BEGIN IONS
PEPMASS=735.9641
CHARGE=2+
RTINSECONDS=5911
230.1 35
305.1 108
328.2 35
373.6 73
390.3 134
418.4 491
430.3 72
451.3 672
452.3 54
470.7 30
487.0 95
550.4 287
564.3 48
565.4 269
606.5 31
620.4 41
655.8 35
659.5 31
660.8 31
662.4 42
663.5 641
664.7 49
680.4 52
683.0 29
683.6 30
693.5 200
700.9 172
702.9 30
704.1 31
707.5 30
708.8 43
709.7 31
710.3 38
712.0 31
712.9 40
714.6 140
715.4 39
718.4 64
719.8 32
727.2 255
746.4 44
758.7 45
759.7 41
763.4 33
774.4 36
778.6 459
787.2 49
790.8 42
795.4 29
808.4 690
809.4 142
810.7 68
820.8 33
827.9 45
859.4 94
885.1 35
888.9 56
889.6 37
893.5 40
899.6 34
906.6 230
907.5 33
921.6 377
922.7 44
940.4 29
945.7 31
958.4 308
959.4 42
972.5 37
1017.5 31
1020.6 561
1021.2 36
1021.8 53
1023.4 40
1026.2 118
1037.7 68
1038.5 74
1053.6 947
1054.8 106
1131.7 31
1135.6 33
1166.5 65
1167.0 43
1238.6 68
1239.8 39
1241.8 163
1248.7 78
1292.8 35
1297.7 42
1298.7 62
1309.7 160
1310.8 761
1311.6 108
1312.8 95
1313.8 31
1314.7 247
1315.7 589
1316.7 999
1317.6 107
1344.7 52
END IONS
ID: [+304.2071]-IFQDIVK[+304.2071]
Confidence: very high
Modifications: a TMTpro tag on the N-terminus and a TMTpro tag on K7
Precursor error: +2.3 ppm
Cleavages seen: 6 of 6
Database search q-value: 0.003
Source protein: Rod cGMP-specific 3',5'-cyclic phosphodiesterase subunit alpha (Pde6a, P27664)
Species: Mus musculus
Peptide ends: one end was not made by the enzyme
Order not fixed by the main ion series: none
Labelled peaks: 451.3 y1, 550.4 y2, 663.5 y3, 778.6 y4, 906.6 y5, 1053.6 y6, 418.4 b1, 565.4 b2, 693.5 b3, 808.4 b4, 921.6 b5, 1020.6 b6, 889.6 y5-NH3, 390.3 a1, 727.2 p-H2O(2+), 452.3 y1 M+1, 809.4 b4 M+1, 907.5 y5 M+1, 922.7 b5 M+1

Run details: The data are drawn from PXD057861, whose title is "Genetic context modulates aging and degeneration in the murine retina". Organism(s): Mus musculus. Proteomics part of a multi-omics study of retinal aging across nine genetically diverse mouse strains (C57BL/6J, 129S1/SvImJ, NZO/HlLtJ, WSB/EiJ, CAST/EiJ, PWK/PhJ, NOD/ShiLtJ, A/J, BALB/cJ) at 4, 12 and 18+ months in both sexes. Retinal samples were randomized into TMTpro 16-plex multiplexes with a pooled carrier channel, so each run mixes strains and ages. Recorded for this sample: material: retina; mixed conditions: nine mouse strains at 4, 12 and 18 months, both sexes, plus pooled carrier channel. Digestion was done with trypsin. Fragmentation: CID; instrument: Orbitrap Eclipse. Fragments were measured at unit resolution, so match them within 0.5 m/z.